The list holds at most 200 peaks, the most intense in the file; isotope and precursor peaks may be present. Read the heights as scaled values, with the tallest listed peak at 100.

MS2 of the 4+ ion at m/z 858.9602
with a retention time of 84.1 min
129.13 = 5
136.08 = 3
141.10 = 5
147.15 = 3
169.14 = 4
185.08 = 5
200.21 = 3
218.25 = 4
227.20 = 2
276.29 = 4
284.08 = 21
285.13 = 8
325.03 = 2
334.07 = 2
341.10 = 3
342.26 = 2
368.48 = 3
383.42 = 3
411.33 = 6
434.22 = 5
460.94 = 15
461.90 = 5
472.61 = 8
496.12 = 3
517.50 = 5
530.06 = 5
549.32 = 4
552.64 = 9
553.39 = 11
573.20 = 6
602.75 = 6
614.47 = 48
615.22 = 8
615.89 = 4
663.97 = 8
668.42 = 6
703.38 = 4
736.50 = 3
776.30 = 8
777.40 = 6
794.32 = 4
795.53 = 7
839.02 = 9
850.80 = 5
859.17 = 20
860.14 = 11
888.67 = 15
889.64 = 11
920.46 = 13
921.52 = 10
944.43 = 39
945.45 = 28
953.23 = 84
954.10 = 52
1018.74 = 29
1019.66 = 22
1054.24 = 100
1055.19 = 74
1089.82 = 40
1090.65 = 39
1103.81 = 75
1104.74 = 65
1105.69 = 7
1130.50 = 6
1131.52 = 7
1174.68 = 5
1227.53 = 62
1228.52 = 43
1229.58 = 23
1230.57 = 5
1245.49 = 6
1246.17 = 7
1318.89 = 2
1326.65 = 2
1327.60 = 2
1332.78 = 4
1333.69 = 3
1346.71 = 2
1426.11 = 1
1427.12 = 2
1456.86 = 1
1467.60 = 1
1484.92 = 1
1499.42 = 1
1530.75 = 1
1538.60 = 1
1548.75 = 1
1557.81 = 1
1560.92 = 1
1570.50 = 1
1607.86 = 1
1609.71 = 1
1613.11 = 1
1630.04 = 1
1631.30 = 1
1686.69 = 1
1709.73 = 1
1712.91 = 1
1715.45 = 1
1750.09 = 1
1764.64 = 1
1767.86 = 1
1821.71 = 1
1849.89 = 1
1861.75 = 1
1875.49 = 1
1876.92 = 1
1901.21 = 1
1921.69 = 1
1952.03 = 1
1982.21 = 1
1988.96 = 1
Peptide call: ARLGGIPVGVIAVETRSVEMAVPADPANLDSEAK (0.99)
Molecular formula: C148H250N42O49S; Intensity explained: 55%; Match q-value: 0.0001; Protein match: acetyl-CoA carboxylase (LOC108715603, A0A1L8HZX3); Residues: 2055-2088; Precursor neutral mass: 3431.812 Da
Fragment assignments:
* 147.15 = y1
* 218.25 = y2
* 434.22 = y4
* 549.32 = y5
* 776.30 = y7
* 944.43 = y9
* 472.61 = y9^2
* 1130.50 = y11
* 1227.53 = y12
* 614.47 = y12^2
* 1326.65 = y13
* 663.97 = y13^2
* 341.10 = b3
* 411.33 = b9^2
* 920.46 = b10
* 460.94 = b10^2
* 517.50 = b11^2
* 552.64 = b12^2
* 1332.78 = b14
* 795.53 = b16^2
* 839.02 = b17^2
* 888.67 = b18^2
* 953.23 = b19^2
* 1018.74 = b20^2
* 1054.24 = b21^2
* 1103.81 = b22^2
* 1245.49 = b25^2
* 129.13 = y1-H2O
* 921.52 = b10+i
* 945.45 = y9+i
* 1228.52 = y12+i
* 1327.60 = y13+i
* 1333.69 = b14+i

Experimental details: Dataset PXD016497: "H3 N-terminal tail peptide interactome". The specimen is from Xenopus laevis. Sample conditions: material: egg extract; extract: biotinylated H3.3 N-terminal tail peptide pull-down, streptavidin beads. Cleaved with trypsin. Note that the data were acquired on Orbitrap Fusion with HCD fragmentation. Fragment m/z values are accurate only to about 0.5.